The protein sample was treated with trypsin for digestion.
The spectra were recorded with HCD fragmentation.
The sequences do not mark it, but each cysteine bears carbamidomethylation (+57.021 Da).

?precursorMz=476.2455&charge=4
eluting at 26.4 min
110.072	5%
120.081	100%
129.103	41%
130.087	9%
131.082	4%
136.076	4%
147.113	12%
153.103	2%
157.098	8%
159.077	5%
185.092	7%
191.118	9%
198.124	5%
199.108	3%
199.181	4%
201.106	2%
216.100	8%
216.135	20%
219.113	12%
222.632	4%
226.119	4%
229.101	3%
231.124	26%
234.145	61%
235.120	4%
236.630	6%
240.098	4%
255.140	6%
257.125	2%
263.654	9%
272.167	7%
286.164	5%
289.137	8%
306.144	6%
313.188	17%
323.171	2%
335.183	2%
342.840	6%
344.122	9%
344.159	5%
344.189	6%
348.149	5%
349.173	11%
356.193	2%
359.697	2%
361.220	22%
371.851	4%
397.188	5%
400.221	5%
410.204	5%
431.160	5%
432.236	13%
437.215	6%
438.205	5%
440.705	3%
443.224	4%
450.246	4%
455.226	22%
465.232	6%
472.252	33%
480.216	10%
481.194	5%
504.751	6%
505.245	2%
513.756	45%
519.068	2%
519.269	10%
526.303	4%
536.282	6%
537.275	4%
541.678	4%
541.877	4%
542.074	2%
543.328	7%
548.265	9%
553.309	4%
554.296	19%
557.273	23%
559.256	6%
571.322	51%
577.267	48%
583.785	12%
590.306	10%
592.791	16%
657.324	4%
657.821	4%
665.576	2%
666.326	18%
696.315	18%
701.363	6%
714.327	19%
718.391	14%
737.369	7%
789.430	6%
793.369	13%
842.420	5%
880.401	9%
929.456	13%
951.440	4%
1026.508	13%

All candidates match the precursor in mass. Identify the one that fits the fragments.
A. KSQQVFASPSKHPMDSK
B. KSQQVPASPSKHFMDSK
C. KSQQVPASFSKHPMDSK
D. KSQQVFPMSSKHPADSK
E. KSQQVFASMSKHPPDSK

A, which is KSQQVFASPSKHPMDSK.

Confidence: 99%
Peak annotations:
120.081,immonium F
234.145,y(2)
571.322,b(5)
577.267,y(5)
513.756,y(9)++
129.103,y(1)-H2O
472.252,b(4)
557.273,y(10)++
455.226,b(4)-NH3
216.135,b(2)
714.327,y(6)
554.296,b(5)-NH3
696.315,y(6)-H2O
666.326,y(12)++
313.188,int PSK
592.791,y(11)++
718.391,b(6)
929.456,y(8)
1026.508,y(9)
583.785,y(11)-H2O++
147.113,y(1)
219.113,int FA
349.173,y(3)
480.216,y(4)
191.118,int FA-CO
548.265,y(10)-H2O++
130.087,y(1)-NH3
289.137,y(5)++
157.098,int SP-CO
216.100,int SQ
185.092,int SP
543.328,a(5)
789.430,b(7)
559.256,y(5)-H2O
344.189,b(3)
465.232,y(8)++
504.751,y(9)-H2O++
342.840,y(9)+++
236.630,b(4)++
306.144,int FAS
701.363,b(6)-NH3
400.221,int SPSK
842.420,y(7)
159.077,int AS
198.124,b(2)-H2O
110.072,immonium H
344.159,int SQQ
431.160,int PMDS
286.164,b(5)++
131.082,int AS-CO
450.246,int PSKH
657.821,y(12)-H2O++ iso1
443.224,int SQQV
657.324,y(12)-H2O++
235.120,int HP
553.309,b(5)-H2O
371.851,y(10)+++
229.101,int PM
199.108,b(2)-NH3
359.697,b(6)++
505.245,y(9)-NH3++
201.106,int PM-CO
257.125,int QQ
356.193,int QQV